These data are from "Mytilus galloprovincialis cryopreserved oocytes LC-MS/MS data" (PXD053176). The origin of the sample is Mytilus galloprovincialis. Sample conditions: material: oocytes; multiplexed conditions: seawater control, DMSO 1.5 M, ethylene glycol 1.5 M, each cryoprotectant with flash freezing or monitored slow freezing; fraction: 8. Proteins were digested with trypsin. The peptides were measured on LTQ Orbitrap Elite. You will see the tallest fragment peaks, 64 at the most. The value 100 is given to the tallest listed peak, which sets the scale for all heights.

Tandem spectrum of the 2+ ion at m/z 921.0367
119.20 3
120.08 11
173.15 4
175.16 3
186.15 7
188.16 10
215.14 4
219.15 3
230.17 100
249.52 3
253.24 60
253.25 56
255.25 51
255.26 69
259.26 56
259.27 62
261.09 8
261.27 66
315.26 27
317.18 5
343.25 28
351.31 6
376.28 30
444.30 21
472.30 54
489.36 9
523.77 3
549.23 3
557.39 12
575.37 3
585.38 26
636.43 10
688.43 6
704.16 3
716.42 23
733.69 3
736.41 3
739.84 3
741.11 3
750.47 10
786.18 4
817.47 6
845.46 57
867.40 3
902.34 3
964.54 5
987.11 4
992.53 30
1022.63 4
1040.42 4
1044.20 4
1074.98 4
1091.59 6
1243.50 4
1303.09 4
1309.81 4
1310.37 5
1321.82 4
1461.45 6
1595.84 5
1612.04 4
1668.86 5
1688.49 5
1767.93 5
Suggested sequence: (tmt)-IEIMEFVNFLK(tmt) (almost certain)
Molecular formula: C82[13C]8H143N15[15N]2O21S
Error: +0.8 ppm
Intensity explained: 45%
Cleavages seen: 10 of 10
Measured neutral mass: 1840.059 Da
Order not shown by the fragments: none
Identified fragments: immonium F = 120.08 | cleaved tag = 230.17 | a1 = 315.26 | b1 = 343.25 | y1 = 376.28 | a2 = 444.30 | b2 = 472.30 | y2 = 489.36 | a3 = 557.39 | b3 = 585.38 | y3 = 636.43 | a4 = 688.43 | b4 = 716.42 | y4 = 750.47 | a5 = 817.47 | b5 = 845.46 | a6 = 964.54 | b6 = 992.53 | b7 = 1091.59